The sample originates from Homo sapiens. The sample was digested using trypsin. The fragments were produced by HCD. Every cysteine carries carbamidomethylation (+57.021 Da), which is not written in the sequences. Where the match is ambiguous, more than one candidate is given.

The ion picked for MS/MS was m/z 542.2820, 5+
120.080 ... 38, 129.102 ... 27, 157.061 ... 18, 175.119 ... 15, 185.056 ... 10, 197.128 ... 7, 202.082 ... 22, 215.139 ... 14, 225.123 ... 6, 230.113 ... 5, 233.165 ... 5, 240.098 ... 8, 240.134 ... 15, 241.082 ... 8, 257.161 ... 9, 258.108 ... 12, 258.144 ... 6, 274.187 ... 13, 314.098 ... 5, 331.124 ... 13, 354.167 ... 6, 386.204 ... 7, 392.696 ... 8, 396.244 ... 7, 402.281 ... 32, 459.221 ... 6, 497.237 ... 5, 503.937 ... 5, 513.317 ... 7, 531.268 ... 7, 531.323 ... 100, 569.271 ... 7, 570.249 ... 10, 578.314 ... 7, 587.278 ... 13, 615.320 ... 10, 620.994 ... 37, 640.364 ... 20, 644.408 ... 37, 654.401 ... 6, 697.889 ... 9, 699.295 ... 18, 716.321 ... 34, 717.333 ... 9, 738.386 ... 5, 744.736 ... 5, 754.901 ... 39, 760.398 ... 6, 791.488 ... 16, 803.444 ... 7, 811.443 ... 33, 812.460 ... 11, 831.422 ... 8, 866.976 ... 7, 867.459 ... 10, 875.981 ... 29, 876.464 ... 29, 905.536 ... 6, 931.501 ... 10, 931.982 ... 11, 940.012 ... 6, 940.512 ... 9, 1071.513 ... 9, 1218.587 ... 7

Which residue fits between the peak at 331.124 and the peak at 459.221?
The match is lysine (K): gap 128.097, residue mass 128.095.

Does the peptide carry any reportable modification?
Modifications to report: none.

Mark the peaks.
ion	m/z
y4	531.323
y12++	754.901
F immonium	120.080
y5	644.408
b6	716.321
y13++	811.443
y3	402.281
b2	202.082
y10++	640.364
b6-NH3	699.295
int EK-H2O	240.134
y1	175.119
b5	587.278
y2	274.187
b3	331.124
int QE	258.108
b5-NH3	570.249
b2-NH3	185.056
y14-NH3++	867.459
y2-NH3	257.161
int QE-H2O	240.098
int EKQ	386.204
y6++	396.244
y4-H2O	513.317
b5-H2O	569.271
b4	459.221
int EK	258.144
b3-NH3	314.098
b4++	230.113

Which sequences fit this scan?
SNEKQELQELNDRFANFIEKVR
Conf.: 99%

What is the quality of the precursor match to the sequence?
The calculated m/z equals 542.2818; accordingly, the error equals +0.4 ppm.

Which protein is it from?
Peripherin (PRPH, P41219), residues 95 to 116.

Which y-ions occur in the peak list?
y1, y2, y3, y4, y5, y6, y10, y12 and y13.

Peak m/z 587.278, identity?
The annotation at m/z 587.278 is b5, which stands for the first 5 residues (SNEKQ), charge 1+.